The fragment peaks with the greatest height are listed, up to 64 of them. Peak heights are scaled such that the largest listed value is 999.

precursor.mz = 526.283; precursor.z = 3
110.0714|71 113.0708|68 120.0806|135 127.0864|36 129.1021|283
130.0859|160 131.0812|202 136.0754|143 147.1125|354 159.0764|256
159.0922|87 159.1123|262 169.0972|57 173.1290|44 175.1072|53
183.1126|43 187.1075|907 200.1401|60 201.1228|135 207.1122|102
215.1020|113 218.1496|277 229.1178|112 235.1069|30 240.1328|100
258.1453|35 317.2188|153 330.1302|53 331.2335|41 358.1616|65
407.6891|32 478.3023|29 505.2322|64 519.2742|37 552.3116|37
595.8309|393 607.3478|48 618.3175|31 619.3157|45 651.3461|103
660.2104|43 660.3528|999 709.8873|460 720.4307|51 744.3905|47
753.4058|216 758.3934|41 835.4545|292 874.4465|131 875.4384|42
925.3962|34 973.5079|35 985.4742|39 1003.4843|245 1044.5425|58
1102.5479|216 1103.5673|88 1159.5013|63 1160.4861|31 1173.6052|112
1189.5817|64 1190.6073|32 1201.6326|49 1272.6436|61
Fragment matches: 147.1125 [y1 +K], 218.1496 [y2 +A], 317.2188 [y3 +V], 159.1123 [y3^2], 519.2742 [y5 +SD], 552.3116 [y10^2], 595.8309 [y11^2 +S], 660.3528 [y12^2 +E], 709.8873 [y13^2 +V], 753.4058 [y14^2 +S], 159.0764 [b2 +AS], 258.1453 [b3 +V], 129.1021 [y1-18], 130.0859 [y1-17], 200.1401 [y2-18], 201.1228 [y2-17], 651.3461 [y12-18^2], 744.3905 [y14-18^2], 240.1328 [b3-18], 131.0812 [a2], 169.0972 [SV-18 internal], 187.1075 [SV internal], 215.1020 [DV internal], 229.1178 [VE internal]
Top candidate: ASVESCIRVLSDVAK [99%]
Modified residues: none; Formula: C66H117N19O23S; Monoisotopic mass: 1575.8290 Da; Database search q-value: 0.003; Neutral mass: 1575.827 Da; Order not fixed by the main ion series: C6-L10, S11-D12

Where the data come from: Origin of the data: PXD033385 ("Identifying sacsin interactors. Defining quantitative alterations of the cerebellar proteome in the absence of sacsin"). The study covers Homo sapiens and Mus musculus. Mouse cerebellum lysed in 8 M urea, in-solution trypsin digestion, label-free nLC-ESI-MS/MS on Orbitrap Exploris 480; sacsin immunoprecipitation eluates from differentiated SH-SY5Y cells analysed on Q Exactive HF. The protease here was trypsin. The fragmentation method was HCD.